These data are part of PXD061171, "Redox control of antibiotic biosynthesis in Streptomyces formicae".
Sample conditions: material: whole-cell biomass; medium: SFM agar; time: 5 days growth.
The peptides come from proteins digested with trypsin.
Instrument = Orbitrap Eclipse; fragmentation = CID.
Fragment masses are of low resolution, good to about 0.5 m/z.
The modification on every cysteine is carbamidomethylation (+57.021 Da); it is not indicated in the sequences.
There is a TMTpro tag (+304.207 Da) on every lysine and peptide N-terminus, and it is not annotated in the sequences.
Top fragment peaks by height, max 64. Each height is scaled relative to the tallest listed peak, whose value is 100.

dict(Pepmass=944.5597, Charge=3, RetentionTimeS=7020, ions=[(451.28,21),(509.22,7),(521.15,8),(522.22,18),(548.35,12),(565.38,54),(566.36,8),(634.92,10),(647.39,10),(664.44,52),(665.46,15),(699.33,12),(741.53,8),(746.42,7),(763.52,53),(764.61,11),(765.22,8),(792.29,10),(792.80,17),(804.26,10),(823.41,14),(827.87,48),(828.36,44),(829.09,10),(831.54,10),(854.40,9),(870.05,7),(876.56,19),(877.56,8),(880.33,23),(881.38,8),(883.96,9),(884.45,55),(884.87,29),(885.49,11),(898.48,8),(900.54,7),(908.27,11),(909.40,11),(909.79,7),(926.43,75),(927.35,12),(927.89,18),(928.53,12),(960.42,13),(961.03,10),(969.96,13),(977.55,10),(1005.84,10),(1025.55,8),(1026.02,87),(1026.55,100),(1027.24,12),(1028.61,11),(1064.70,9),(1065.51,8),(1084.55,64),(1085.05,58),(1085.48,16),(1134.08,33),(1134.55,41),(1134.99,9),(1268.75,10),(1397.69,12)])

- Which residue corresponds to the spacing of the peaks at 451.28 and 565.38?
  A residue mass of 114.04, that of asparagine (N), matches the observed gap of 114.10.

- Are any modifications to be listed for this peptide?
  No modifications to list.

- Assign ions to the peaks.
  y1 (451.28), y2-NH3 (548.35), y2 (565.38), y2 isotope (566.36), y3-NH3 (647.39), y3 (664.44), y3 isotope (665.46), b10^2 (699.33), b4 (741.53), y4-NH3 (746.42), y4 (763.52), y4 isotope (764.61), b12^2 (792.80), b13^2 (827.87), y5 (876.56), y5 isotope (877.56), b14^2 (884.45), b15^2 (927.89), y6 (977.55), b17-H2O^2 (1026.02), y7 (1064.70), b18^2 (1084.55), b19^2 (1134.55), b9 (1268.75), b10 (1397.69)

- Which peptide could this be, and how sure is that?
  1. PLLIIAEDVEGEALSTLVVNK	confident

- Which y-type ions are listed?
  y1, y2, y3, y4, y5, y6 and y7.

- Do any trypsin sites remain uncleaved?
  None present.

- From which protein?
  Chaperonin GroEL (groEL, A0A291QDT9), residues 246 to 266 (not unique: other genes encoding it, 1).